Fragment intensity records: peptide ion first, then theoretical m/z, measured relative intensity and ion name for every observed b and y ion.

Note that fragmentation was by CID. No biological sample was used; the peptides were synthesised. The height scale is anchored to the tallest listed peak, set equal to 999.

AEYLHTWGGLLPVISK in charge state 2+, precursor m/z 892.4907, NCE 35
peak_mz 883.561; int 999; ann y9
peak_mz 1241.631; int 450; ann b11
peak_mz 1069.641; int 350; ann y10
peak_mz 543.350; int 340; ann y5
peak_mz 1170.688; int 340; ann y11
peak_mz 715.341; int 190; ann b6
peak_mz 1307.747; int 150; ann y12
peak_mz 614.293; int 140; ann b5
peak_mz 792.451; int 140; ann y14^2
peak_mz 1128.547; int 140; ann b10
peak_mz 654.377; int 110; ann y12^2
peak_mz 656.434; int 100; ann y6
peak_mz 826.540; int 100; ann y8
peak_mz 1437.753; int 90; ann b13
peak_mz 1550.837; int 80; ann b14
peak_mz 585.848; int 70; ann y11^2
peak_mz 347.229; int 60; ann y3
peak_mz 901.420; int 60; ann b7
peak_mz 958.442; int 60; ann b8
peak_mz 710.919; int 50; ann y13^2
peak_mz 364.150; int 40; ann b3
peak_mz 769.518; int 40; ann y7
peak_mz 719.380; int 30; ann b13^2
peak_mz 856.972; int 30; ann y15^2
peak_mz 1015.463; int 30; ann b9
peak_mz 669.846; int 20; ann b12^2
peak_mz 819.438; int 20; ann b15^2
peak_mz 1420.831; int 20; ann y13
peak_mz 1637.869; int 20; ann b15
peak_mz 477.234; int 10; ann b4
peak_mz 775.922; int 10; ann b14^2

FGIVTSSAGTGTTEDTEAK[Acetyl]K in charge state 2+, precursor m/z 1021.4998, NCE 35
peak_mz 1279.601; int 999; ann y12
peak_mz 1121.532; int 629; ann y10
peak_mz 1350.638; int 400; ann y13
peak_mz 1437.670; int 330; ann y14
peak_mz 1524.702; int 300; ann y15
peak_mz 1525.702; int 300; ann b16
peak_mz 963.463; int 280; ann y8
peak_mz 1222.580; int 280; ann y11
peak_mz 1625.750; int 280; ann y16
peak_mz 862.415; int 250; ann y7
peak_mz 733.373; int 210; ann y6
peak_mz 763.398; int 210; ann b8
peak_mz 1064.511; int 210; ann y9
peak_mz 618.346; int 160; ann y5
peak_mz 921.468; int 150; ann b10
peak_mz 813.379; int 120; ann y16^2
peak_mz 388.255; int 110; ann y3
peak_mz 1424.654; int 90; ann b15
peak_mz 1895.887; int 80; ann b19
peak_mz 517.298; int 70; ann y4
peak_mz 692.361; int 70; ann b7
peak_mz 978.489; int 70; ann b11
peak_mz 518.297; int 60; ann b5
peak_mz 1309.627; int 60; ann b14
peak_mz 1725.781; int 60; ann b18
peak_mz 318.181; int 50; ann b3
peak_mz 417.250; int 50; ann b4
peak_mz 605.329; int 50; ann b6
peak_mz 820.420; int 50; ann b9
peak_mz 948.447; int 50; ann b19^2
peak_mz 1654.744; int 50; ann b17
peak_mz 317.218; int 40; ann y2
peak_mz 640.304; int 40; ann y12^2
peak_mz 947.966; int 40; ann y19^2
peak_mz 1079.537; int 40; ann b12
peak_mz 719.339; int 30; ann y14^2
peak_mz 762.855; int 30; ann y15^2
peak_mz 919.455; int 30; ann y18^2
peak_mz 1180.584; int 30; ann b13
peak_mz 675.823; int 20; ann y13^2
peak_mz 1724.818; int 20; ann y17

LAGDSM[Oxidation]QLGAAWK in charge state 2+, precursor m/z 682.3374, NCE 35
peak_mz 532.288; int 999; ann y5
peak_mz 404.229; int 480; ann y3
peak_mz 333.192; int 460; ann y2
peak_mz 1007.498; int 460; ann y9
peak_mz 590.277; int 410; ann y11^2
peak_mz 1179.546; int 410; ann y11
peak_mz 645.372; int 390; ann y6
peak_mz 625.795; int 340; ann y12^2
peak_mz 832.387; int 320; ann b8
peak_mz 1031.483; int 300; ann b11
peak_mz 773.430; int 280; ann y7
peak_mz 591.244; int 270; ann b6
peak_mz 960.445; int 270; ann b10
peak_mz 1217.562; int 270; ann b12
peak_mz 475.266; int 250; ann y4
peak_mz 920.466; int 220; ann y8
peak_mz 357.177; int 200; ann b4
peak_mz 719.303; int 140; ann b7
peak_mz 504.253; int 130; ann y9^2
peak_mz 323.190; int 110; ann y6^2
peak_mz 1122.525; int 110; ann y10
peak_mz 561.766; int 70; ann y10^2
peak_mz 889.408; int 70; ann b9
peak_mz 444.209; int 60; ann b5
peak_mz 242.150; int 50; ann b3
peak_mz 460.737; int 40; ann y8^2
peak_mz 1250.583; int 30; ann y12

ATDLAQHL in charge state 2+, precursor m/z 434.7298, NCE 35
peak_mz 696.367; int 999; ann y6
peak_mz 468.257; int 816; ann y4
peak_mz 173.092; int 400; ann b2
peak_mz 401.203; int 366; ann b4
peak_mz 288.119; int 316; ann b3
peak_mz 397.219; int 266; ann y3
peak_mz 581.341; int 233; ann y5
peak_mz 472.240; int 183; ann b5
peak_mz 269.161; int 166; ann y2
peak_mz 399.211; int 117; ann y7^2
peak_mz 369.182; int 100; ann b7^2
peak_mz 600.299; int 83; ann b6
peak_mz 348.687; int 67; ann y6^2
peak_mz 737.358; int 67; ann b7
peak_mz 797.415; int 17; ann y7

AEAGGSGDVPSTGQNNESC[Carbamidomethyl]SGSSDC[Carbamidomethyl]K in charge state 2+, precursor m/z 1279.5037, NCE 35
peak_mz 1814.692; int 999; ann y17
peak_mz 744.316; int 160; ann b9
peak_mz 987.351; int 150; ann y9
peak_mz 1529.559; int 150; ann y14
peak_mz 1179.464; int 130; ann y24^2
peak_mz 907.849; int 100; ann y17^2
peak_mz 1143.945; int 100; ann y23^2
peak_mz 1630.607; int 90; ann y15
peak_mz 1913.760; int 90; ann y18
peak_mz 1344.479; int 80; ann y12
peak_mz 1230.436; int 70; ann y11
peak_mz 645.247; int 50; ann b8
peak_mz 740.288; int 50; ann y7
peak_mz 900.319; int 50; ann y8
peak_mz 957.384; int 50; ann y18^2
peak_mz 1116.393; int 50; ann y10
peak_mz 1571.657; int 50; ann b17
peak_mz 1717.639; int 40; ann y16
peak_mz 653.256; int 30; ann y6
peak_mz 1029.448; int 30; ann b12
peak_mz 1086.470; int 30; ann b13
peak_mz 1115.435; int 30; ann y22^2
peak_mz 1214.528; int 30; ann b14
peak_mz 509.202; int 20; ann y4
peak_mz 928.401; int 20; ann b11
peak_mz 1043.408; int 20; ann y20^2
peak_mz 1328.571; int 20; ann b15
peak_mz 1442.614; int 20; ann b16
peak_mz 1472.538; int 20; ann y13
peak_mz 1658.689; int 20; ann b18
peak_mz 1818.719; int 20; ann b19
peak_mz 596.234; int 10; ann y5
peak_mz 1243.985; int 10; ann y25^2
peak_mz 1905.752; int 10; ann b20